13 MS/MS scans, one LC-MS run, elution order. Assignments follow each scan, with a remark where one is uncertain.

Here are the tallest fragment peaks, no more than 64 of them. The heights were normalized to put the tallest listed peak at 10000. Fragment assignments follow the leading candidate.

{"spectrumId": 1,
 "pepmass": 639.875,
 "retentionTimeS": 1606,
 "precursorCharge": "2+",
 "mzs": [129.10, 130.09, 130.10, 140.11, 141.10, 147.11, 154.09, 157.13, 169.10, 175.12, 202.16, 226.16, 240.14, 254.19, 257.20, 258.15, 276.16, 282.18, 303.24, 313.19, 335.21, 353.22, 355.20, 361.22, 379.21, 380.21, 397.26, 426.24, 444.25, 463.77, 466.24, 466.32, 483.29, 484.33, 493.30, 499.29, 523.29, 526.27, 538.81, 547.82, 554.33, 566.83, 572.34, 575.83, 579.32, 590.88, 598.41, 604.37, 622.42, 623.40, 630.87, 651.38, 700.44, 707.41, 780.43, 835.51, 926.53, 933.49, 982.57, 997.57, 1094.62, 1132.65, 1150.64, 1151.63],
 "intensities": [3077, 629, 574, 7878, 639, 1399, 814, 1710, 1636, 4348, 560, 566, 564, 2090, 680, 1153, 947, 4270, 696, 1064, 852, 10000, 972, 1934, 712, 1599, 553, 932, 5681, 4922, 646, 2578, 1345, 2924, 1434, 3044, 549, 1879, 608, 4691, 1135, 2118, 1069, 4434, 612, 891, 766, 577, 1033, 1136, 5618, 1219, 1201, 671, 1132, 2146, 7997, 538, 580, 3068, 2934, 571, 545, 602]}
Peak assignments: {"129.10": "y1-H2O", "130.09": "y1-NH3", "141.10": "PA-CO internal", "147.11": "y1", "157.13": "a1", "169.10": "PA internal", "226.16": "KP internal", "254.19": "a2", "257.20": "KK internal", "258.15": "y2-H2O", "276.16": "y2", "282.18": "b2", "335.21": "b3-H2O", "353.22": "b3", "355.20": "PEK internal", "426.24": "y4-H2O", "444.25": "y4", "463.77": "y8++", "493.30": "b9-H2O++", "499.29": "y9++", "523.29": "PAPEK internal", "538.81": "y10-H2O++", "547.82": "y10++", "554.33": "y5-H2O", "566.83": "b10++", "572.34": "y5", "579.32": "b5", "630.87": "precursor-H2O++", "651.38": "PAPEKK internal", "700.44": "y6", "707.41": "b6", "835.51": "b7", "926.53": "y8", "997.57": "y9", "1094.62": "y10", "1132.65": "b10"}
Peptide: K(prop)PAPEKKPAEK - very likely, 90%
Molecular formula: C58H99N15O17
Calculated monoisotopic mass: 1277.7343 Da
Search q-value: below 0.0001

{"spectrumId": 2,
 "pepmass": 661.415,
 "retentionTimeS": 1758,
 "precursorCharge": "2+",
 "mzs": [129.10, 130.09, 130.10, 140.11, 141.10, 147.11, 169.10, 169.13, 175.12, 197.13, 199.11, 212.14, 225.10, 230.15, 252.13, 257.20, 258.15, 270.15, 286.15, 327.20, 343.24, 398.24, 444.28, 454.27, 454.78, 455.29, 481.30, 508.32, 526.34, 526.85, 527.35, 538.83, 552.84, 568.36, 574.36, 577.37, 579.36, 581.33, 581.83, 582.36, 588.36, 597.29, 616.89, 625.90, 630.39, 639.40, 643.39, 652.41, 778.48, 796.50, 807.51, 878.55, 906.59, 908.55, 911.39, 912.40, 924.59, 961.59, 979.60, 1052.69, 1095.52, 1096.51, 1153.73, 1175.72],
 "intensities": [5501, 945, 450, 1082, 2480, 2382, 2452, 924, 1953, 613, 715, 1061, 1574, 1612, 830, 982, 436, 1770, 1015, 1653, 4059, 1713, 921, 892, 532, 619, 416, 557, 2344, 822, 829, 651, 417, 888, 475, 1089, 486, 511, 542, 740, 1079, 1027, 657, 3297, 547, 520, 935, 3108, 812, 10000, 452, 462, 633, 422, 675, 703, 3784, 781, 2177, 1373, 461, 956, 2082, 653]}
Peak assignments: {"129.10": "y1-H2O", "130.09": "y1-NH3", "141.10": "a2", "147.11": "y1", "169.10": "b2", "169.13": "PV-CO internal", "197.13": "PV internal", "199.11": "PT internal", "212.14": "TK-H2O internal", "230.15": "TK internal", "252.13": "b3-H2O", "257.20": "KK internal", "270.15": "b3", "327.20": "PTK internal", "343.24": "y3", "398.24": "b4", "444.28": "y4", "454.27": "PK(prop)AT internal", "481.30": "b9-H2O++", "526.34": "b5", "526.85": "y9++", "527.35": "y9++ M+1", "538.83": "b10++", "568.36": "y10-H2O++", "577.37": "y10++", "579.36": "b11-H2O++", "588.36": "b11++", "616.89": "y11-H2O++", "625.90": "y11++", "652.41": "precursor-H2O++", "778.48": "y7-H2O", "796.50": "y7", "807.51": "b7", "878.55": "b8", "906.59": "y8-H2O", "924.59": "y8", "961.59": "b9-H2O", "979.60": "b9", "1052.69": "y9", "1153.73": "y10", "1175.72": "b11"}
Peptide: APTKKPK(prop)ATPVK - very likely, 85%; alternatively something else - long shot, 15%
Molecular formula: C61H108N16O16
Calculated monoisotopic mass: 1320.8129 Da
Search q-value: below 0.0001

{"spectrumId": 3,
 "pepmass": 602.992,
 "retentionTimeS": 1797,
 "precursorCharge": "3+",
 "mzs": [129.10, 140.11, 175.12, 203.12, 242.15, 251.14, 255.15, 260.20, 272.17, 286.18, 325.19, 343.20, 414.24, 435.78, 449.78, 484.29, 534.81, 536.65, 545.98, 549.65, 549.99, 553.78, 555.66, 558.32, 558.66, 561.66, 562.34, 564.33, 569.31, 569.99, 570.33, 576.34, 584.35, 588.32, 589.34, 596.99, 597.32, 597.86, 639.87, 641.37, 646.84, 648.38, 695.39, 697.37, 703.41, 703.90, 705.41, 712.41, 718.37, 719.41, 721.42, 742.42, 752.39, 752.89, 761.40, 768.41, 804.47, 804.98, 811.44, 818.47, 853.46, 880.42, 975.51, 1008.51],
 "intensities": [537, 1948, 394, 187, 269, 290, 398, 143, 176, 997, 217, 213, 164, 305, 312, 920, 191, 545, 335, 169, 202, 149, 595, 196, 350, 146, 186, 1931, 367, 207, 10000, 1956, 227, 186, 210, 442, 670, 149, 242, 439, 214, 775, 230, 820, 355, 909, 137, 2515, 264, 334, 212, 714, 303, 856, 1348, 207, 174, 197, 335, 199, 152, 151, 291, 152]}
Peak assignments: -
Peptide: none found

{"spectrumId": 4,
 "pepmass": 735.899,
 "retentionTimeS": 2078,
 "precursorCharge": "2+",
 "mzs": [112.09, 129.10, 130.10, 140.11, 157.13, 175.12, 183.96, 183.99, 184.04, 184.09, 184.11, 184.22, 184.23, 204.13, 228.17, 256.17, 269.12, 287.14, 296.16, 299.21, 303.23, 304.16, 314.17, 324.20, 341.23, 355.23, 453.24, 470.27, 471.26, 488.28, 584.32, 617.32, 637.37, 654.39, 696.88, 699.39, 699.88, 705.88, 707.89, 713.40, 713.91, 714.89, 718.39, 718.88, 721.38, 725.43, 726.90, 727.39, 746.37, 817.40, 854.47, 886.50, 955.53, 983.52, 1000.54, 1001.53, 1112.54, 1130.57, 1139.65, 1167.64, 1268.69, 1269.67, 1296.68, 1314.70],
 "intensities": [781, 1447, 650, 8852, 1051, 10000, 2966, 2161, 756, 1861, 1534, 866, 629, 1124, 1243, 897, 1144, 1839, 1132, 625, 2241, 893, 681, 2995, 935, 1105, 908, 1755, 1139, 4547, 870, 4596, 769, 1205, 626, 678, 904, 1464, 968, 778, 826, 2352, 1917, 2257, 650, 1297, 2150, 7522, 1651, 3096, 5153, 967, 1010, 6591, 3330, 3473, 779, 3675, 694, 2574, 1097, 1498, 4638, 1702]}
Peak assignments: {"112.09": "immonium R-NH3", "175.12": "y1", "296.16": "b2-NH3", "314.17": "EK(prop) internal", "341.23": "y2-H2O", "470.27": "y3-H2O", "471.26": "y3-NH3", "488.28": "y3", "617.32": "y4", "654.39": "b5", "725.43": "b6", "726.90": "precursor-H2O++", "727.39": "precursor-NH3++", "746.37": "y5", "817.40": "y6", "854.47": "b7", "983.52": "b8", "1112.54": "b9", "1296.68": "b10"}
Peptide: QK(prop)LIDAEEEK(prop)R - likely, 65%; alternatively something else - long shot, 35%

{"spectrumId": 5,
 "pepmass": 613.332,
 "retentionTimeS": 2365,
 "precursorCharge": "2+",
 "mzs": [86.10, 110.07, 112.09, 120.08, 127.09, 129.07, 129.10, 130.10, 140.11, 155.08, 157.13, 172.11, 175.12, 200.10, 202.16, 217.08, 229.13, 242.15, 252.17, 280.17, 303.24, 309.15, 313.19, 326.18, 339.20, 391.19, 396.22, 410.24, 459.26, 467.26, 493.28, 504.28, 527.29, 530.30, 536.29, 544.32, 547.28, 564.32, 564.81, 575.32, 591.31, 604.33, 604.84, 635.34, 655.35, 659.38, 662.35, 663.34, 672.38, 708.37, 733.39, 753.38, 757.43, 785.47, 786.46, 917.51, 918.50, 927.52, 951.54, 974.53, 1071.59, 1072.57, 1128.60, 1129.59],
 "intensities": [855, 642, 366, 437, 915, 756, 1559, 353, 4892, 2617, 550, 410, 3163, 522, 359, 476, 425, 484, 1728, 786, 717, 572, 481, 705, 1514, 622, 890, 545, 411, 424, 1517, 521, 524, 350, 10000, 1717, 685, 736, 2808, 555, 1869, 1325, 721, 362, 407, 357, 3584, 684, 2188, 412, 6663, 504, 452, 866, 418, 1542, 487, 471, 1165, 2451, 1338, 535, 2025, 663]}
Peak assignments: {"86.10": "immonium L/I", "112.09": "immonium R-NH3", "127.09": "a2", "155.08": "b2", "175.12": "y1", "217.08": "SE internal", "242.15": "GK(prop) internal", "309.15": "b4", "313.19": "GK(prop)A internal", "339.20": "PGK(prop) internal", "391.19": "y3", "396.22": "GPGK(prop) internal", "459.26": "y8++", "493.28": "b5", "504.28": "y4", "527.29": "y10-H2O++", "536.29": "y10++", "547.28": "b6-NH3", "564.32": "b6", "564.81": "y11++", "591.31": "y5", "604.33": "precursor-H2O++", "662.35": "y6", "733.39": "y7", "917.51": "y8", "974.53": "y9", "1071.59": "y10", "1128.60": "y11"}
Peptide: PGPGK(prop)AASLSER - very likely, 90%
Molecular formula: C52H88N16O18
Calculated monoisotopic mass: 1224.6463 Da
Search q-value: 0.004

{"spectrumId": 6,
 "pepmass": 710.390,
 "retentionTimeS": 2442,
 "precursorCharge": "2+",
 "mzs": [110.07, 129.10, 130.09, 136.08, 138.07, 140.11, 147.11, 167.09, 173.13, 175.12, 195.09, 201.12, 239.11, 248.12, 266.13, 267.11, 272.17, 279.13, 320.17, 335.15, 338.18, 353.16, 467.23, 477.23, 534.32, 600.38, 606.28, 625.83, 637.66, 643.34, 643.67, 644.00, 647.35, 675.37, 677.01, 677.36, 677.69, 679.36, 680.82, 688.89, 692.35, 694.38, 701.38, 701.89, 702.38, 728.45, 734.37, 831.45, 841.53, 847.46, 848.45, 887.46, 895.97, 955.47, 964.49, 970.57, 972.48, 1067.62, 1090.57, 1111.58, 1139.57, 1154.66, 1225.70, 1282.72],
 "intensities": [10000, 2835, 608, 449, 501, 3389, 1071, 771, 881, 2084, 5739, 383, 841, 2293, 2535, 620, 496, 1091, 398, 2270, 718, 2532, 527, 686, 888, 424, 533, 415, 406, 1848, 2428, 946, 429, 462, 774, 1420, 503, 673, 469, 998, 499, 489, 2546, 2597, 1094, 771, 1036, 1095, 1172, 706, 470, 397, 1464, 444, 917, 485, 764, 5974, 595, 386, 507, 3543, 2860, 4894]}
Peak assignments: {"110.07": "immonium H", "167.09": "a2", "175.12": "y1", "195.09": "b2", "248.12": "b3-H2O", "266.13": "b3", "335.15": "b4-H2O", "353.16": "b4", "534.32": "y8++", "600.38": "y4", "701.38": "precursor-H2O++", "701.89": "precursor-NH3++", "728.45": "y5", "841.53": "y6", "970.57": "y7", "1067.62": "y8", "1154.66": "y9", "1225.70": "y10", "1282.72": "y11"}
Peptide: HGASPELQK(prop)QIR - very likely, 85%; alternatively something else - long shot, 15%
Molecular formula: C61H102N20O19
Calculated monoisotopic mass: 1418.7630 Da
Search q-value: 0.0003

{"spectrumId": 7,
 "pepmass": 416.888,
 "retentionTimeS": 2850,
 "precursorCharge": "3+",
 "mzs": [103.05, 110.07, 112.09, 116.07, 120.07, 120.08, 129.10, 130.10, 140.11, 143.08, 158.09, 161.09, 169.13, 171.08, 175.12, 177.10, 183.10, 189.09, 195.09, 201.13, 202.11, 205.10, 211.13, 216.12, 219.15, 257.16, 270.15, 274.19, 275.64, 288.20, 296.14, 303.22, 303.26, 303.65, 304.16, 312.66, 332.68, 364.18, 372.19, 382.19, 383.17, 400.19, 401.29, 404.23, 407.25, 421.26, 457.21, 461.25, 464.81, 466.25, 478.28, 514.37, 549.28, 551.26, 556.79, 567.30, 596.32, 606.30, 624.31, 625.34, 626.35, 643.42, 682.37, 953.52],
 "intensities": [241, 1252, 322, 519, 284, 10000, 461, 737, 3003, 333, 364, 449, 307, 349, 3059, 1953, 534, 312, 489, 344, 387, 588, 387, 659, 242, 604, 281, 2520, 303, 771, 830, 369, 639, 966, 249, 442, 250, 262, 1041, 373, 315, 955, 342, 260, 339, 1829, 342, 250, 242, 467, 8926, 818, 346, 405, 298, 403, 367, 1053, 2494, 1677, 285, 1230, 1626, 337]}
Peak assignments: {"110.07": "immonium H", "112.09": "immonium R-NH3", "120.08": "immonium F", "158.09": "y1-NH3", "175.12": "y1", "177.10": "GF-CO internal", "195.09": "GH internal", "205.10": "GF internal", "211.13": "y3++", "257.16": "y2-NH3", "274.19": "y2", "296.14": "b3", "303.65": "b6-H2O++", "312.66": "b6++", "383.17": "b4", "404.23": "y3-NH3", "421.26": "y3", "461.25": "y4-NH3", "478.28": "y4", "549.28": "b5-H2O", "567.30": "b5", "596.32": "a6", "606.30": "b6-H2O", "624.31": "b6", "682.37": "y6", "953.52": "y8"}
Peptide: TGHSK(prop)GFGFVR - very likely, 90%
Molecular formula: C57H85N17O15
Calculated monoisotopic mass: 1247.6411 Da
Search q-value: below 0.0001

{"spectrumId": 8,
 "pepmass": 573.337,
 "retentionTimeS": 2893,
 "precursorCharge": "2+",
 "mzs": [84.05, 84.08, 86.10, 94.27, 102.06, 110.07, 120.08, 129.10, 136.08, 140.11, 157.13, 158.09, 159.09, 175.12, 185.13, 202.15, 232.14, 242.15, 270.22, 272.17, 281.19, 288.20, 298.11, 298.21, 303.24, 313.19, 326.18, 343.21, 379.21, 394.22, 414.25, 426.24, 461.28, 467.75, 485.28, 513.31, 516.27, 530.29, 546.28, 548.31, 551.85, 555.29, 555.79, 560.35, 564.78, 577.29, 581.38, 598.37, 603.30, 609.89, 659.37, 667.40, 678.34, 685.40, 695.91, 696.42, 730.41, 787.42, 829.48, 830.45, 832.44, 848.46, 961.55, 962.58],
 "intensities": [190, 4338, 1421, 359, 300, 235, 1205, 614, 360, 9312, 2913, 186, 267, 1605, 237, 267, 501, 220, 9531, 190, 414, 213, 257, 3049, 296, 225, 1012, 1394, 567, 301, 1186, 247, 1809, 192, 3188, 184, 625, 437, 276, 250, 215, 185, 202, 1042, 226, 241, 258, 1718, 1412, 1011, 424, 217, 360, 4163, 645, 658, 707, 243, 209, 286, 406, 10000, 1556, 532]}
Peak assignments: {"86.10": "immonium L/I", "136.08": "immonium Y", "157.13": "a1", "158.09": "y1-NH3", "175.12": "y1", "185.13": "IA internal", "270.22": "a2", "281.19": "b2-NH3", "298.21": "b2", "326.18": "y3-NH3", "343.21": "y3", "414.25": "y4", "461.28": "b3", "485.28": "y5", "530.29": "b4-H2O", "548.31": "b4", "598.37": "y6", "685.40": "y7", "830.45": "y8-H2O", "848.46": "y8", "961.55": "y9"}
Peptide: K(prop)LYSIAAPAR - very likely, 85%; alternatively something else - long shot, 15%
Molecular formula: C53H88N14O14
Calculated monoisotopic mass: 1144.6604 Da
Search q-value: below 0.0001

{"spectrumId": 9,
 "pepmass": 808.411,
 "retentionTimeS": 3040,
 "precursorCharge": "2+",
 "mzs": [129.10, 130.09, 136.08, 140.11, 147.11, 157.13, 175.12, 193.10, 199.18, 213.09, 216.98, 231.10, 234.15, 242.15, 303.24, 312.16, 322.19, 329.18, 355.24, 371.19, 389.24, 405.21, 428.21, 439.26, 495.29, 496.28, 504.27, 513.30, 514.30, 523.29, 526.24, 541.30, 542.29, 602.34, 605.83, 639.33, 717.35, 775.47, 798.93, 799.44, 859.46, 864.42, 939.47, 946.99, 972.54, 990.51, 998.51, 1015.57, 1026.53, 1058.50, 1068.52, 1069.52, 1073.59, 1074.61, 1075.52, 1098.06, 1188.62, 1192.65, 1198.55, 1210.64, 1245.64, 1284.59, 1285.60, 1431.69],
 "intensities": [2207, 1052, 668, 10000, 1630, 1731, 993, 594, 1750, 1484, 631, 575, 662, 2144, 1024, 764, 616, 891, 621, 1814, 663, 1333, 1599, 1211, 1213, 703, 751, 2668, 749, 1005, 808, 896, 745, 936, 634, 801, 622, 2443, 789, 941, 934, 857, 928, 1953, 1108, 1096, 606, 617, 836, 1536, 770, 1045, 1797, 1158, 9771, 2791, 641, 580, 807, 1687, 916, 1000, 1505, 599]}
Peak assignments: {"129.10": "y1-H2O", "130.09": "y1-NH3", "147.11": "y1", "157.13": "a1", "242.15": "b2", "371.19": "b3", "428.21": "b4", "513.30": "a5", "523.29": "b5-H2O", "541.30": "b5", "602.34": "y5", "717.35": "y6", "864.42": "y7", "1058.50": "y9-NH3", "1075.52": "y9", "1188.62": "y10", "1245.64": "y11", "1431.69": "y13"}
Peptide: K(prop)GEGLPNFDNNNIK - very likely, 90%
Molecular formula: C70H110N20O24
Calculated monoisotopic mass: 1614.8002 Da
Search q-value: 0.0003

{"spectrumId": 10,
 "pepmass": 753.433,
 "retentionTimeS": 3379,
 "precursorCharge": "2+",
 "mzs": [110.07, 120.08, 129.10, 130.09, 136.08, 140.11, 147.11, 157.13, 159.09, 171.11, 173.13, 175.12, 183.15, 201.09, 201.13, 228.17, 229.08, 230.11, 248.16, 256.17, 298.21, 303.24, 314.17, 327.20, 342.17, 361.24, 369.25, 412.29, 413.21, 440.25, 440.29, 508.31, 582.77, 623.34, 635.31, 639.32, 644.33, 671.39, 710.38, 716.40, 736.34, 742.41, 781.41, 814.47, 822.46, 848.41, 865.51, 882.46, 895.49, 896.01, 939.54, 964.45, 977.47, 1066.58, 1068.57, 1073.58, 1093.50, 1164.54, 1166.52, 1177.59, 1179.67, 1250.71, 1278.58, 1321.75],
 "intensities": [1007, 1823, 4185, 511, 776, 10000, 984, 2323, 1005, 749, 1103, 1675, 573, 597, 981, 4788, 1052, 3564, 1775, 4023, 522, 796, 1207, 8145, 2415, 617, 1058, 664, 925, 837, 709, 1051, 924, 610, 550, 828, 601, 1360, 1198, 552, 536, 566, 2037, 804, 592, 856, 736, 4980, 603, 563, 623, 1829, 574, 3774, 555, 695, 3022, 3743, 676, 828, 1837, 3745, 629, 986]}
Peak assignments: {"120.08": "immonium F", "129.10": "y1-H2O", "130.09": "y1-NH3", "147.11": "y1", "157.13": "a1", "228.17": "a2", "248.16": "y2", "256.17": "b2", "298.21": "LK(prop) internal", "327.20": "b3", "361.24": "y3", "369.25": "ALK(prop) internal", "412.29": "a4", "440.29": "b4", "508.31": "y4", "623.34": "y5", "710.38": "y6", "781.41": "y7", "865.51": "b8-H2O", "882.46": "y8", "1066.58": "y9", "1179.67": "y10", "1250.71": "y11", "1321.75": "y12"}
Peptide: K(prop)AALK(prop)TASDFITK - very likely, 90%
Molecular formula: C69H116N16O21
Calculated monoisotopic mass: 1504.8501 Da
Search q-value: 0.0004

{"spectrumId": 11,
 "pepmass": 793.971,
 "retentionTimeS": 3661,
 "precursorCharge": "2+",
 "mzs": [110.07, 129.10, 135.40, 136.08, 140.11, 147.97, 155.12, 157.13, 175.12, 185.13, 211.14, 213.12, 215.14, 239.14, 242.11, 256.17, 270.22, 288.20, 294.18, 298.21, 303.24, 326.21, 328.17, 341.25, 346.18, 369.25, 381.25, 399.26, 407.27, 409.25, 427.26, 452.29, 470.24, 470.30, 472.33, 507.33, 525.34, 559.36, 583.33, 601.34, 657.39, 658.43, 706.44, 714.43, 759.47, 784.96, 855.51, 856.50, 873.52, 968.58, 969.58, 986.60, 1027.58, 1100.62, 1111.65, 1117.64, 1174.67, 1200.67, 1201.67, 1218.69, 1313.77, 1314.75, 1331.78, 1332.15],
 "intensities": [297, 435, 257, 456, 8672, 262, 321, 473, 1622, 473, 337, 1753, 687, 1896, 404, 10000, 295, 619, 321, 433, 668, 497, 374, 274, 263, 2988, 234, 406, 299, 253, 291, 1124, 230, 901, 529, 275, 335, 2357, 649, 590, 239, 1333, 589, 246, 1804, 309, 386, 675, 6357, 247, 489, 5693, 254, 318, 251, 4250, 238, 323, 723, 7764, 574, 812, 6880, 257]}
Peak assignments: {"175.12": "y1", "215.14": "LT internal", "239.14": "b2-NH3", "256.17": "b2", "270.22": "K(prop)L-CO internal", "288.20": "y2", "298.21": "K(prop)L internal", "328.17": "LTM-H2O internal", "341.25": "a3", "346.18": "LTM internal", "369.25": "b3", "381.25": "K(prop)LT-H2O internal", "399.26": "K(prop)LT internal", "452.29": "b4-H2O", "470.30": "b4", "472.33": "y3", "559.36": "y4", "583.33": "b5-H2O", "601.34": "b5", "657.39": "y11-H2O++", "658.43": "y5", "714.43": "b6", "759.47": "y6", "784.96": "precursor-H2O++", "855.51": "y7-H2O", "856.50": "y7-NH3", "873.52": "y7", "969.58": "y8-NH3", "986.60": "y8", "1100.62": "y9-NH3", "1117.64": "y9", "1200.67": "y10-H2O", "1201.67": "y10-NH3", "1218.69": "y10", "1313.77": "y11-H2O", "1314.75": "y11-NH3", "1331.78": "y11"}
Peptide: AK(prop)LTMLNTVSK(prop)IR - very likely, 90%
Molecular formula: C70H127N19O20S
Calculated monoisotopic mass: 1585.9225 Da
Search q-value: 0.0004

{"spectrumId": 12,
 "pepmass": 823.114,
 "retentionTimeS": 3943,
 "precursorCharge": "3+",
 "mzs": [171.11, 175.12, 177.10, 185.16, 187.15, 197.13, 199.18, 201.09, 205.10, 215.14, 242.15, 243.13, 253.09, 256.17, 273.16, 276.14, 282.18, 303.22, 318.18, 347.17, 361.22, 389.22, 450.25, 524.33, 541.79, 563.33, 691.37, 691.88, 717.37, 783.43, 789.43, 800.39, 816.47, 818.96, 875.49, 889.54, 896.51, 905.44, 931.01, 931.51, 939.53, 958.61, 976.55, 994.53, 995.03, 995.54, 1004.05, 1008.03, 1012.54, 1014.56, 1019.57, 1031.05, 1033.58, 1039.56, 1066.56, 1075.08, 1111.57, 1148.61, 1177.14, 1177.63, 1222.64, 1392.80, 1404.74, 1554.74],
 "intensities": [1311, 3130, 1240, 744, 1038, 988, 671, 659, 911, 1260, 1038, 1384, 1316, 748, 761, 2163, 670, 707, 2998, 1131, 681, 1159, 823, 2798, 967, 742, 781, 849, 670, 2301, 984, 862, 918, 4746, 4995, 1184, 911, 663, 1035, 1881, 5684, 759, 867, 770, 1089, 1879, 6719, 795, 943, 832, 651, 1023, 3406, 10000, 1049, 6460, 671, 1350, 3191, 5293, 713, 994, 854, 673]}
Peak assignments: {"171.11": "b2", "175.12": "y1", "177.10": "GF-CO internal", "201.09": "AE internal", "205.10": "GF internal", "242.15": "QL internal", "256.17": "AK(prop) internal", "276.14": "GFA internal", "318.18": "b3", "347.17": "GFAA internal", "361.22": "a4", "389.22": "b4", "524.33": "y4", "541.79": "y9++", "691.37": "y11++", "691.88": "y11++ M+1", "783.43": "y12++", "818.96": "y13++", "875.49": "y14++", "896.51": "y7", "931.01": "y15-NH3++", "931.51": "y15-NH3++ M+1", "939.53": "y15++", "995.54": "y16-NH3++", "1004.05": "y16++", "1012.54": "b18-H2O++", "1031.05": "y17-NH3++", "1039.56": "y17++", "1066.56": "y18-NH3++", "1075.08": "y18++", "1148.61": "y19++", "1177.14": "y20++"}
Peptide: IGFAAEQLAK(prop)WIADRTDVHIR with an M+1 precursor - very likely, 90%
Molecular formula: C112H176N32O31
Calculated monoisotopic mass: 2465.3179 Da
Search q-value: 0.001

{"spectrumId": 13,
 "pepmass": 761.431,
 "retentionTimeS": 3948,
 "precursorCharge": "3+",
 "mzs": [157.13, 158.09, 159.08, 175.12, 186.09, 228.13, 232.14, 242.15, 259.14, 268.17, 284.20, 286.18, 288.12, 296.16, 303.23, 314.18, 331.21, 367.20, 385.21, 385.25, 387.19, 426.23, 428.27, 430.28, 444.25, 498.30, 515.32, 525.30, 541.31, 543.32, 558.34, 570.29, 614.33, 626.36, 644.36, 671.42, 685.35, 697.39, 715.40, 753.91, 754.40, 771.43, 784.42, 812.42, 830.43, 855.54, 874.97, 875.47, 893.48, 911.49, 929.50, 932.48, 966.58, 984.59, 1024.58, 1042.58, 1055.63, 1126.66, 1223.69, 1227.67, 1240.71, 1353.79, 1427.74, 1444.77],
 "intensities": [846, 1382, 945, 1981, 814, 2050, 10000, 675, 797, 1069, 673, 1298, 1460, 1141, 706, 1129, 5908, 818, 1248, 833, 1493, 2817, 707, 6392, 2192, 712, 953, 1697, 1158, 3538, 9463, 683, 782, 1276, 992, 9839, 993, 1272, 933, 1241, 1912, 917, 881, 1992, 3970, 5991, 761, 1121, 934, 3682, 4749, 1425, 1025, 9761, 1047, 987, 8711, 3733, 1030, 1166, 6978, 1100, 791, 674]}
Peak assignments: {"158.09": "y1-NH3", "159.08": "b2", "175.12": "y1", "186.09": "NA internal", "228.13": "IN internal", "232.14": "y2", "242.15": "LQ internal", "268.17": "TK(prop)-H2O internal", "284.20": "K(prop)V internal", "286.18": "TK(prop) internal", "288.12": "TAD internal", "314.18": "b6-NH3++", "331.21": "y3", "367.20": "AEK(prop)-H2O internal", "385.21": "AEK(prop) internal", "387.19": "VTAD internal", "426.23": "b4-H2O", "428.27": "y7++", "430.28": "y4", "444.25": "b4", "498.30": "AEK(prop)L internal", "515.32": "a5", "525.30": "b5-H2O", "541.31": "y5-NH3", "543.32": "b5", "558.34": "y5", "626.36": "b6-H2O", "644.36": "b6", "671.42": "y6", "697.39": "b7-H2O", "715.40": "b7", "812.42": "b8-H2O", "830.43": "b8", "855.54": "y7", "911.49": "b9-H2O", "929.50": "b9", "966.58": "y8-H2O", "984.59": "y8", "1024.58": "b10-H2O", "1042.58": "b10", "1055.63": "y9", "1126.66": "y10", "1227.67": "b12", "1240.71": "y11", "1353.79": "y12", "1427.74": "b14"}
Peptide: SATK(prop)VTADVINAAEK(prop)LQVVGR - very likely, 90%
Molecular formula: C99H172N28O33
Calculated monoisotopic mass: 2281.2642 Da
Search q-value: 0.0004

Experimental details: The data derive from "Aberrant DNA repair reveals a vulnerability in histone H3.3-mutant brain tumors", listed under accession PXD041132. The sample was prepared from Homo sapiens. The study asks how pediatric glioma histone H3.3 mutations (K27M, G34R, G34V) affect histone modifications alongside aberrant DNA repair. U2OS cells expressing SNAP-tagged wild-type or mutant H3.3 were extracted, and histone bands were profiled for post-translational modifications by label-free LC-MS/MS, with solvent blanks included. Experimental condition: strain: U2OS; material: cells (histone gel bands from total extract). Proteins were cut into peptides with trypsin. Data were collected with HCD fragmentation on Q Exactive HF.